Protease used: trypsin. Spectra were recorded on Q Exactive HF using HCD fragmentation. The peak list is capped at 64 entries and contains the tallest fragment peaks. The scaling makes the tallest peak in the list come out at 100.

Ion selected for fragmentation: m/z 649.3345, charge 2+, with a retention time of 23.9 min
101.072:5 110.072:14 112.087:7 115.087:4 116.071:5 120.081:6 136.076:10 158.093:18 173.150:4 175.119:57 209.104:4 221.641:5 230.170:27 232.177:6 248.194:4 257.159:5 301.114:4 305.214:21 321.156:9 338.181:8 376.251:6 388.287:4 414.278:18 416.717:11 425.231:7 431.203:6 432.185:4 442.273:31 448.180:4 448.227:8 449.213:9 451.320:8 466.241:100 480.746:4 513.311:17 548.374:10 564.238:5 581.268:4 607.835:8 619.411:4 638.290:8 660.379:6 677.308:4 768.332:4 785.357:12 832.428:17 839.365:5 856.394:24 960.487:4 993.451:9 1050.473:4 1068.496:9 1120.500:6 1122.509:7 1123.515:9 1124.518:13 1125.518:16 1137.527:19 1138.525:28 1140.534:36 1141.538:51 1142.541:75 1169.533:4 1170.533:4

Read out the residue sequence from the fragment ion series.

For precursor m/z 649.3345 and charge 2+: neutral mass 1296.654 Da.

y series from the C-terminal end, starting value H2O + H+ (19.018):
y1 175.119: +156.101 = R
y2 338.181: +163.062 = Y
y3 466.241: +128.060 = Q
y4 581.268: +115.027 = D
y5 638.290: +57.022 = G
y6 785.357: +147.067 = F
y7 856.394: +71.037 = A
Subtract the last y ion from the whole peptide (MH+): 441.27 = H with the terminal +304.21

b series, read from the N-terminus, beginning at a proton (1.007):
b1 442.273: +441.266 = H with the terminal +304.21
b2 513.311: +71.038 = A
b3 660.379: +147.068 = F
b5 832.428: +172.049 = a gap (could be D + G, in either order)
b6 960.487: +128.059 = Q
Difference between MH+ less water and the last b ion: 319.16 = a gap (could be R + Y, in either order)

Record: peptide (+304.21)-HAFGDQYR, matched; mass 1296.654 Da, calculated.

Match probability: 0.99
Ions assigned: 466.24 is y3 | 175.12 is y1 | 442.27 is b1 | 856.39 is y7 | 305.21 is intact tag | 414.28 is a1 | 158.09 is y1-NH3 | 513.31 is b2 | 832.43 is b5 | 110.07 is imm H | 785.36 is y6 | 416.72 is b5^2 | 136.08 is imm Y | 449.21 is y3-NH3 | 321.16 is y2-NH3 | 638.29 is y5 | 448.23 is y3-H2O | 338.18 is y2 | 112.09 is imm R-NH3 | 660.38 is b3 | 120.08 is imm F | 101.07 is imm Q | 839.37 is y7-NH3 | 564.24 is y4-NH3 | 301.11 is GDQ internal | 581.27 is y4 | 768.33 is y6-NH3 | 480.75 is b6^2 | 960.49 is b6 | 448.18 is FGDQ internal